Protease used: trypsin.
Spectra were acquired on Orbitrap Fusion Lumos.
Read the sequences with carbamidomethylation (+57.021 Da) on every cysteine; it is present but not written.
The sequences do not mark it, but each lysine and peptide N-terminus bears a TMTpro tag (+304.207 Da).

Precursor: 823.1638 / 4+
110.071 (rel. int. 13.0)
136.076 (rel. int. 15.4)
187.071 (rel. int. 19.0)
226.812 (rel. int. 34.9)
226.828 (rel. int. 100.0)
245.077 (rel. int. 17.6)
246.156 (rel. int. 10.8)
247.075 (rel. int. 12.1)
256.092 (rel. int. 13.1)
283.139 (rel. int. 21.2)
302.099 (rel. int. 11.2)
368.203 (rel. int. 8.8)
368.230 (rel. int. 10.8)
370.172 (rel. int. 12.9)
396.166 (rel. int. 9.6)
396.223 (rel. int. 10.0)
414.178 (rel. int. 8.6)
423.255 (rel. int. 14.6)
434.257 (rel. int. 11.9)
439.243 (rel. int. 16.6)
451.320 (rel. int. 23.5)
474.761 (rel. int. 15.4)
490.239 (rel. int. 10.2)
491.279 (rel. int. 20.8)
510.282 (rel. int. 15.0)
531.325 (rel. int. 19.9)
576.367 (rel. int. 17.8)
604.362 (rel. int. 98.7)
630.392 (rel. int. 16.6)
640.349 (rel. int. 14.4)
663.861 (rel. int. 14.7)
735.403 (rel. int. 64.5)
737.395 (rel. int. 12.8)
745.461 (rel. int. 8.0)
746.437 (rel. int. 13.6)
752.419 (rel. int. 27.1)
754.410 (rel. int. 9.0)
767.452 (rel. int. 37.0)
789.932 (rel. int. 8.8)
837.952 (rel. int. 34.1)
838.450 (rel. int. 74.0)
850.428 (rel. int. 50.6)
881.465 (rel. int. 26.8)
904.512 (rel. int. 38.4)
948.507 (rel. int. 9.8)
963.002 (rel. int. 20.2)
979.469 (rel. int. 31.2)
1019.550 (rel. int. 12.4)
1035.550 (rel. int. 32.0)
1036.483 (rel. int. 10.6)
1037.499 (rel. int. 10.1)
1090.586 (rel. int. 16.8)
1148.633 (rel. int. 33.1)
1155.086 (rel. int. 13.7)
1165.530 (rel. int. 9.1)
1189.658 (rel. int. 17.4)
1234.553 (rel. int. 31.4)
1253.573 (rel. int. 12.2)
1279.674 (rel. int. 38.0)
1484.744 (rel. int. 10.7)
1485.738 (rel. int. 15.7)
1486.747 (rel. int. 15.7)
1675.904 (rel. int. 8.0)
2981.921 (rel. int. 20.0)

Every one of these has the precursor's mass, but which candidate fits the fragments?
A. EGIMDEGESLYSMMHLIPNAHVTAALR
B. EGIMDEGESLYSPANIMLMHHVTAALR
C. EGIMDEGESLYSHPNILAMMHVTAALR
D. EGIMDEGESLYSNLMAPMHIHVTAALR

It's B: EGIMDEGESLYSPANIMLMHHVTAALR.

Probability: 99%
Annotated peaks: 604.362: b3, 735.403: b4, 850.428: b5, 904.512: y8, 1279.674: y11, 767.452: y7, 837.952: y15++, 1148.633: y10, 1035.550: y9, 1234.553: b9-H2O, 979.469: b6, 881.465: y16++, 283.139: int. PAN, 491.279: b2, 963.002: y17++, 531.325: y5, 187.071: int. EG, 576.367: a3, 245.077: int. DE, 630.392: y6, 136.076: immonium Y, 640.349: int. PANIML, 110.071: immonium H, 370.172: int. SPAN, 1253.573: b20-NH3++, 247.075: int. MD, 434.257: b1, 302.099: int. DEG, 1036.483: b7, 396.223: int. PANI, 1165.530: b8